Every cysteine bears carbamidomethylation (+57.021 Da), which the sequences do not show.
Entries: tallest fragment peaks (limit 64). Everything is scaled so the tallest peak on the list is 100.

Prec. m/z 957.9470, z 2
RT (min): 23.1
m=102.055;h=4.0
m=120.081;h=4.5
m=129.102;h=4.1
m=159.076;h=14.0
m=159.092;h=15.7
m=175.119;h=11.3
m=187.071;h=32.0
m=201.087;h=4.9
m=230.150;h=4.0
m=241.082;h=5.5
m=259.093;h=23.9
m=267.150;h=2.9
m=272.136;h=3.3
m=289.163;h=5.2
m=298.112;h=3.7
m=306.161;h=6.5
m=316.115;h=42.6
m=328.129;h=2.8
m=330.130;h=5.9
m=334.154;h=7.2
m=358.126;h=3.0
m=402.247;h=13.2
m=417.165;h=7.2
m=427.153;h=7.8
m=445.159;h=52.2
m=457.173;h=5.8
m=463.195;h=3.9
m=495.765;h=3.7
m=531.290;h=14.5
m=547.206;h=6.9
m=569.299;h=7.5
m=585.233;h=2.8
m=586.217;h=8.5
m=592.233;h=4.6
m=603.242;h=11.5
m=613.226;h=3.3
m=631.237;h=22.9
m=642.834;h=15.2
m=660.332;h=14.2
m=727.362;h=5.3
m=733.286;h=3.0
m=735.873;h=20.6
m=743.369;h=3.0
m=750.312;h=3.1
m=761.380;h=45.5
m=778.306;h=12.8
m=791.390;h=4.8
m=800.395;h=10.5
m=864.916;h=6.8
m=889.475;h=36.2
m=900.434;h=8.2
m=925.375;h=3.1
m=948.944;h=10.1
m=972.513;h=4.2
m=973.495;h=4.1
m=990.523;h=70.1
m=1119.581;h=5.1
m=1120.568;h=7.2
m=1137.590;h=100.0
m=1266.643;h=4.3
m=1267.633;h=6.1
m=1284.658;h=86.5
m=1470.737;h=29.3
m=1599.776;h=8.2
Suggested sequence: DAEEWFFTKTEELNR, 99%
Chemical formula: C86H123N21O29
Theoretical neutral mass: 1913.8796 Da
Error: -0.1 ppm
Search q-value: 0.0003
Protein: Keratin, type I cytoskeletal 14 (KRT14, P02533)
Position in protein: 301-315
Organism: Homo sapiens
Order not shown by the fragments: none
Assignments: 102.06 imm(E) | 120.08 imm(F) | 159.08 a2 | 159.09 imm(W) | 175.12 y1 | 187.07 b2 | 201.09 AE internal | 230.15 TK internal | 241.08 EE-H2O internal | 259.09 EE internal | 272.14 y2-NH3 | 289.16 y2 | 306.16 WF-CO internal | 316.12 b3 | 330.13 AEE internal | 334.15 WF internal | 402.25 y3 | 417.17 a4 | 445.16 b4 | 463.20 EWF internal | 495.77 y8²⁺ | 531.29 y4 | 569.30 y9²⁺ | 603.24 a5 | 613.23 b5-H2O | 631.24 b5 | 642.83 y10²⁺ | 660.33 y5 | 727.36 y11-NH3²⁺ | 735.87 y11²⁺ | 743.37 y6-H2O | 750.31 a6 | 761.38 y6 | 778.31 b6 | 791.39 y12-H2O²⁺ | 800.40 y12²⁺ | 864.92 y13²⁺ | 889.48 y7 | 900.43 y14²⁺ | 925.38 b7 | 948.94 p-H2O²⁺ | 972.51 y8-H2O | 973.50 y8-NH3 | 990.52 y8 | 1119.58 y9-H2O | 1120.57 y9-NH3 | 1137.59 y9 | 1266.64 y10-H2O | 1267.63 y10-NH3 | 1284.66 y10 | 1470.74 y11 | 1599.78 y12

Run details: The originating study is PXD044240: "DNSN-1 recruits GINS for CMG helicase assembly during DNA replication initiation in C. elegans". Sample species: Caenorhabditis elegans. Sample conditions: material: embryo extract; extract: immunoprecipitation of GFP- or TAP-tagged protein. Protease for the digest: trypsin. MS used: Q Exactive.